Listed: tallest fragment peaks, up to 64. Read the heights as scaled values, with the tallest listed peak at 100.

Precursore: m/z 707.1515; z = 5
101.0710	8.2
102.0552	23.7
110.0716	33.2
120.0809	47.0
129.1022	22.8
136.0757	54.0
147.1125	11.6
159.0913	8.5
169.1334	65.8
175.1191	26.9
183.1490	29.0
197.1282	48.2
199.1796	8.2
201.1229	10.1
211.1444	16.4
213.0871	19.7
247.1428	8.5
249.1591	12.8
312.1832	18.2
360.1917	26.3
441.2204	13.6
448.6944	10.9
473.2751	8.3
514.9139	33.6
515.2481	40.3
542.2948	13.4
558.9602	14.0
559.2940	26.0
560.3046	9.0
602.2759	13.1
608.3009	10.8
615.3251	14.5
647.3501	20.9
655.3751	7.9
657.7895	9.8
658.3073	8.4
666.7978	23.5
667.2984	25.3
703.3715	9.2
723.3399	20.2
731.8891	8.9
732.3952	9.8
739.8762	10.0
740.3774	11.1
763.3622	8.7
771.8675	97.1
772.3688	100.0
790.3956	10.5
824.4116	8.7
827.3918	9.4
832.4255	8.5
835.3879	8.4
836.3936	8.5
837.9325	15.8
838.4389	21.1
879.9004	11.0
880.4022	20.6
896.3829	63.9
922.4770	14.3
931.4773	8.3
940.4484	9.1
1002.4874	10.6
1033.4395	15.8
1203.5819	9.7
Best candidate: PVYISLPHFLHASPDVSEPIEGLHPNEDEHR [very strong, 99%]
PTMs: none; Precursor mass error: -0.2 ppm; Share of listed intensity explained: 84%; Organism: Mus musculus; Measured neutral mass: 3530.721 Da; Residues the ladder does not order: P1-V2, L6-S13, G22-L23, P25-D28
Assigned peaks: imm. E at 102.0552, imm. H at 110.0716, imm. F at 120.0809, imm. Y at 136.0757, a2 at 169.1334, y1 at 175.1191, int(LP-CO) at 183.1490, b2 at 197.1282, int(IS) at 201.1229, int(LP) at 211.1444, int(PD) at 213.0871, y2 at 312.1832, b3 at 360.1917, y3 at 441.2204, y7 2+ at 448.6944, b4 at 473.2751, y13 3+ at 514.9139, y13 3+ isotope at 515.2481, b5-H2O at 542.2948, b15 3+ at 558.9602, b15 3+ isotope at 559.2940, b5 at 560.3046, y10 2+ at 602.2759, int(PIEGLH) at 647.3501, b6-H2O at 655.3751, y11-H2O 2+ at 657.7895, y17 3+ at 658.3073, y11 2+ at 666.7978, y11 2+ isotope at 667.2984, int(PHFLHA) at 703.3715, y12 2+ at 723.3399, b13 2+ at 731.8891, b13 2+ isotope at 732.3952, y13-NH3 2+ at 763.3622, y13 2+ at 771.8675, y13 2+ isotope at 772.3688, y14-H2O 2+ at 827.3918, y14 2+ at 836.3936, b15 2+ at 837.9325, b15 2+ isotope at 838.4389, y15 2+ at 879.9004, y15 2+ isotope at 880.4022, y7 at 896.3829, y8 at 1033.4395

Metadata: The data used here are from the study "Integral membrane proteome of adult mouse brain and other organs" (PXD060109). The sample comes from Mus musculus. Recorded for this sample: genotype: wild type; material: lung; extract: integral membrane fraction (carbonate-extracted); time: adult. Protein digestion was performed with trypsin.